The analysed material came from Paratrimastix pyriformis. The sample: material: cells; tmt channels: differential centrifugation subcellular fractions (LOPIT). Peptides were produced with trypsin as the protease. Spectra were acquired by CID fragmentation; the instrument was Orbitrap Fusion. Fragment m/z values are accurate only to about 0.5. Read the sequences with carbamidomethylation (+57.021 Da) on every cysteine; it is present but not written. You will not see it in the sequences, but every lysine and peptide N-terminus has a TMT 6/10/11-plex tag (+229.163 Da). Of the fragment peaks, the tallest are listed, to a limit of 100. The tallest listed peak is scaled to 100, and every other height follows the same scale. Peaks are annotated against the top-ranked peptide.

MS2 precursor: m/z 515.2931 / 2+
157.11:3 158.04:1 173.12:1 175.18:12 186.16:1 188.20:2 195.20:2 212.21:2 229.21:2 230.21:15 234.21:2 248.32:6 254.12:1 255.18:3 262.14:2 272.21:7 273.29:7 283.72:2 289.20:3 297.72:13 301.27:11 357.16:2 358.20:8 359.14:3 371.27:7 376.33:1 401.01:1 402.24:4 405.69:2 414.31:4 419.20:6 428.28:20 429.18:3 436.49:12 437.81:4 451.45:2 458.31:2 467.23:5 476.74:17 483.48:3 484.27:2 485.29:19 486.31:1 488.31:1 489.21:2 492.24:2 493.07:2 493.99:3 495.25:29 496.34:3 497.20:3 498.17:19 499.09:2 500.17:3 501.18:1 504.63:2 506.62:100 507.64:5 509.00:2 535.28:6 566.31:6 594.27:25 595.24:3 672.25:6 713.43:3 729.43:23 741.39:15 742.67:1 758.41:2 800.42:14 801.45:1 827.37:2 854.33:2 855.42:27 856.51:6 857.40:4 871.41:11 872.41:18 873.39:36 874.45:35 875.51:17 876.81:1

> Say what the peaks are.
506.62 → parent-H2O++
495.25 → b3
855.42 → b6
594.27 → b4
729.43 → y6
428.28 → b6++
741.39 → b5
297.72 → b4++
175.18 → y1
301.27 → b1
358.20 → b2
535.28 → y4
856.51 → b6 isotope
566.31 → a4
672.25 → y5
467.23 → a3
595.24 → b4 isotope
289.20 → y2
713.43 → a5
496.34 → b3 isotope
157.11 → y1-H2O

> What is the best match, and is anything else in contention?
1. AGHVFNR (99%)

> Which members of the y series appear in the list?
y1, y2, y4, y5 and y6.

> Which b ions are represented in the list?
b1, b2, b3, b4, b5 and b6.

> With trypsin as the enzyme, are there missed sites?
No missed cleavages.

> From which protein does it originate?
Cysteine desulfurase (PAPYR_6160, A0ABQ8UIG4), residues 374 to 380.